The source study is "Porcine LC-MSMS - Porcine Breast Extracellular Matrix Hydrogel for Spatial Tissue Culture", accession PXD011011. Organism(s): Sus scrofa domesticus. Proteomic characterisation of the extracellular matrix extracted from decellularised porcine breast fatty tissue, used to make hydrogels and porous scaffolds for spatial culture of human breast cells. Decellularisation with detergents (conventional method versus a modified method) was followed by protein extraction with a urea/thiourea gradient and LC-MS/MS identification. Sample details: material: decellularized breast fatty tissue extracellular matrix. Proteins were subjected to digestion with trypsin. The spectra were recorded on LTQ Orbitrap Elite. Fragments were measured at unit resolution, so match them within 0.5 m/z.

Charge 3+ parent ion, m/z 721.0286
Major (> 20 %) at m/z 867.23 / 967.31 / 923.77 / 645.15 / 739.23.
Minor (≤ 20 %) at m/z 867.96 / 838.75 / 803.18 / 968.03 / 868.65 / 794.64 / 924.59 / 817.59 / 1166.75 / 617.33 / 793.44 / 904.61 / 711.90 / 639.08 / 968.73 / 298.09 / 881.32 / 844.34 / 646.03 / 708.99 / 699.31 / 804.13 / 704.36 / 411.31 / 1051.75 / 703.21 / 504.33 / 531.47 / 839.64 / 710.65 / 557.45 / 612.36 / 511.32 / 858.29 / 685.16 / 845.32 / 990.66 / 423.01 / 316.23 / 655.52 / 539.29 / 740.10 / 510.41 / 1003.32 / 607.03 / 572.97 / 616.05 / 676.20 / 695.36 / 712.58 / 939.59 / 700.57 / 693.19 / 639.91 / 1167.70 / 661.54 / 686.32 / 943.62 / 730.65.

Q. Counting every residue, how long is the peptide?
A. Length: 19 residues.

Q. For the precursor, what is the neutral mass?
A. Applying (m/z − 1.00728) × 3 yields 2160.064 Da.

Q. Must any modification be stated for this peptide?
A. No.

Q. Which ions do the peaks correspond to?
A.
y4	510.41
y6 +PW	793.44
y12^2	739.23
y13^2 +Q	803.18
y14^2 +A	838.75
y15^2 +G	867.23
y16^2 +L	923.77
y17^2 +S	967.31
y17^3	645.15
b3 +DLS	316.23
b6 +LGA	557.45
b17^2	943.62
b3-H2O	298.09
b6-H2O	539.29
b15-H2O^2	817.59

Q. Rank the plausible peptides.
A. DLSLGAQGPWTELPWPHEK
Estimated probability: 99%

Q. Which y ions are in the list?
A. y4, y6, y12, y13, y14, y15, y16 and y17.

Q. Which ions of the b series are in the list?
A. b3, b6 and b17.

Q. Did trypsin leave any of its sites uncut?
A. It has none.